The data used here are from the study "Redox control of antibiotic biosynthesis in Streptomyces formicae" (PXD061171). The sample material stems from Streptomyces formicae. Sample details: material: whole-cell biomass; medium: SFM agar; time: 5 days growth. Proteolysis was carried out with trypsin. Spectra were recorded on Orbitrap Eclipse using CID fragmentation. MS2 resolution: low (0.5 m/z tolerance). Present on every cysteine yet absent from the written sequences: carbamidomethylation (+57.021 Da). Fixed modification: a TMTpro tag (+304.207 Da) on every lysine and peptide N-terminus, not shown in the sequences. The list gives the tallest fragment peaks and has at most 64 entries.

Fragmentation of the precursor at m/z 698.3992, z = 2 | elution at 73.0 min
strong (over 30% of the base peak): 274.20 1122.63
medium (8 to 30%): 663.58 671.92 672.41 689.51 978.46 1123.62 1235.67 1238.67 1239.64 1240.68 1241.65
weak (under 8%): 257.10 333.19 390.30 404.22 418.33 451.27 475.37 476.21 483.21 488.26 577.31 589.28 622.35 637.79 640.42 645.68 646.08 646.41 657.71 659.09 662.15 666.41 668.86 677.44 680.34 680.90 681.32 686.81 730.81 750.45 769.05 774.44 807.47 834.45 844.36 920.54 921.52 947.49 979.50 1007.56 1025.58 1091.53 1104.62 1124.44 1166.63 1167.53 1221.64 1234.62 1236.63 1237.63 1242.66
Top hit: LGFQGISDVR, 99%
Calculated mass: 1394.7843 Da
Intensity explained: 54%
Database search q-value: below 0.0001
From protein: Phosphoribosylformylglycinamidine synthase subunit PurS (purS, A0A291QBR4)
Position in protein: 29-38
Measured neutral mass: 1394.784 Da
Order not fixed by the main ion series: none
Peak labels: 274.20 is y2; 390.30 is a1; 418.33 is b1; 475.37 is b2; 622.35 is b3; 646.41 is y6; 689.51 is prec-H2O^2; 750.45 is b4; 807.47 is b5; 920.54 is b6; 978.46 is y9; 979.50 is y9 13C; 1007.56 is b7; 1104.62 is b8-H2O; 1122.63 is b8; 1123.62 is b8 13C; 1221.64 is b9